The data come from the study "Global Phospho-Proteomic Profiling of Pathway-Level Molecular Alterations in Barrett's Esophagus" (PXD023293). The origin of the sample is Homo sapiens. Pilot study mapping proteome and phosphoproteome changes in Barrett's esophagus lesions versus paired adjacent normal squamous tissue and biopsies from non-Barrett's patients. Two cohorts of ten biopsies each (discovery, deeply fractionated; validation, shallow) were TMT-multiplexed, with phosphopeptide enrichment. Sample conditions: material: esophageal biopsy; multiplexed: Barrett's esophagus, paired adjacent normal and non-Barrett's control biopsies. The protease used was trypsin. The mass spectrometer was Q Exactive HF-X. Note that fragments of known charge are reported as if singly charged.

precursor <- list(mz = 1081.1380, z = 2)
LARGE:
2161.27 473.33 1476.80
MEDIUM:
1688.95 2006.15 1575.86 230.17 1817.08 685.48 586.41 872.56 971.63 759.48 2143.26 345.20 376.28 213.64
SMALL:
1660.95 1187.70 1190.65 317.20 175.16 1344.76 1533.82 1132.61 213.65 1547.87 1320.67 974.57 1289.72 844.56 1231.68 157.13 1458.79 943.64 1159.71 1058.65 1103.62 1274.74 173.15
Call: [+229.1629]-DGK[+229.1629]LVSESSDVLPK[+229.1629] (99%)
Modified residues: a TMT 6/10/11-plex tag on the N-terminus, a TMT 6/10/11-plex tag on K3 and a TMT 6/10/11-plex tag on K14 | Elemental formula: C87[13C]12H168N19[15N]3O30 | Precursor mass error: +0.2 ppm | Cleavages seen: 11 of 13 | Source protein: Keratin, type II cytoskeletal 8 (KRT8, P05787) | Location: 470-483 | Stretches of unproven order: G2-K3, S9-D10
Annotated peaks: 230.17 = cleaved tag, 317.20 = a_1, 345.20 = b_1, 376.28 = y_1, 473.33 = y_2, 586.41 = y_3, 685.48 = y_4, 759.48 = b_3, 844.56 = a_4, 872.56 = b_4, 943.64 = a_5, 971.63 = b_5, 974.57 = y_7, 1103.62 = y_8, 1159.71 = a_7, 1187.70 = b_7, 1190.65 = y_9, 1274.74 = b_8, 1289.72 = y_10, 1458.79 = b_10-18, 1476.80 = b_10, 1547.87 = a_11, 1575.86 = b_11, 1660.95 = a_12, 1688.95 = b_12, 1817.08 = y_13, 2161.27 = parent